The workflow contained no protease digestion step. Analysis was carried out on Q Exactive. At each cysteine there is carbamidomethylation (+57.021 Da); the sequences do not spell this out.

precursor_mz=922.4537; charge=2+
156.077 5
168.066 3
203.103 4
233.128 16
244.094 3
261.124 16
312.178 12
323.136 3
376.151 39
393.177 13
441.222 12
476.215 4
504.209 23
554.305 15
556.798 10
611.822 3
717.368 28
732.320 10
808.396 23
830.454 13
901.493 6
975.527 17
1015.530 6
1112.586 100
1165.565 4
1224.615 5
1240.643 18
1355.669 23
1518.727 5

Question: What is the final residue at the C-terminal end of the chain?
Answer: Histidine (H).

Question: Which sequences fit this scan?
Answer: IDPYDQPNAIYIERH
Match probability: 99%

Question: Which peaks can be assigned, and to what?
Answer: y1 +H at 156.077; y2 +R at 312.178; y3 +E at 441.222; y4 +I at 554.305; y5 +Y at 717.368; y6 +I at 830.454; y7 +A at 901.493; y8 +N at 1015.530; y9 +P at 1112.586; y9²⁺ at 556.798; y10 +Q at 1240.643; y11 +D at 1355.669; y12 +Y at 1518.727; y13²⁺ +P at 808.396; b6 at 732.320; y10-H2O²⁺ at 611.822; internal-PY-CO at 233.128; internal-DQ at 244.094; internal-PY at 261.124; internal-DPY at 376.151; internal-PYDQ at 504.209

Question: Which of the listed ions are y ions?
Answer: y1, y2, y3, y4, y5, y6, y7, y8, y9, y10, y11, y12 and y13.

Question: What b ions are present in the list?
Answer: b6.

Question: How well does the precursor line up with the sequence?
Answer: With a calculated m/z of 922.4523, the error comes to +1.5 ppm.